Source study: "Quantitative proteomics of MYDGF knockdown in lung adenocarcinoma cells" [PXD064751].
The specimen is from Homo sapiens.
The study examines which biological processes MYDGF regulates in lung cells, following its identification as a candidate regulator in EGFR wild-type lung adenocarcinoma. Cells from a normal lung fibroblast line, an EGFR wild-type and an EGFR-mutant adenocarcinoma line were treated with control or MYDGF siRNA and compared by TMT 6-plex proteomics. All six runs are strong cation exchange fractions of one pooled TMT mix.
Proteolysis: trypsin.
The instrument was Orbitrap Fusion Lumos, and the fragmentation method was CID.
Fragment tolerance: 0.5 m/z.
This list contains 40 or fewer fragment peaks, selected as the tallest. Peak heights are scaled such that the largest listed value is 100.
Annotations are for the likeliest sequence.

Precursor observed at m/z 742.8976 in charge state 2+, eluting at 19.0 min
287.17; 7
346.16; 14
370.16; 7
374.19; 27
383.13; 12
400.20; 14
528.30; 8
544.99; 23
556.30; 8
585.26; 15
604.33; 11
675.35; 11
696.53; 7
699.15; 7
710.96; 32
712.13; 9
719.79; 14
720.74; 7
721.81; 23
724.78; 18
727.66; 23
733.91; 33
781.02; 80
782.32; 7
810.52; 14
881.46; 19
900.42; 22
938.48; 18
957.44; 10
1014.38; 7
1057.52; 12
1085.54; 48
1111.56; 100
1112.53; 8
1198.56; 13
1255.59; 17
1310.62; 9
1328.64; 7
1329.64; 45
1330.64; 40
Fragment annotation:
- y4+, 400.20
- y6+ +GF, 604.33
- y7+ +A, 675.35
- y10+ +PGA, 900.42
- y11+ +G, 957.44
- y12+ +G, 1014.38
- y13+ +P, 1111.56
- y13++, 556.30
- y14+ +S, 1198.56
- b1+ +(+229.16)-G, 287.17
- b2+ +S, 374.19
- b4+ +PG, 528.30
- b5+ +G, 585.26
- b8+ +PGA, 810.52
- b9+ +A, 881.46
- b10+ +G, 938.48
- b11+ +F, 1085.54
- b14+ +PGA, 1310.62
- y4-NH3+, 383.13
- a2+, 346.16
- a8+, 782.32
- a11+, 1057.52
- precursor-H2O++, 733.91
- y13+ isotope, 1112.53
Candidate: (+229.16)-GSPGGPGAAGFPGAR
Estimated confidence: 0.99
Could also be: none found
Matched intensity: 56%
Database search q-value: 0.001
Measured neutral mass: 1483.781 Da
Residues whose order the peaks leave open: P6-A8, P12-A14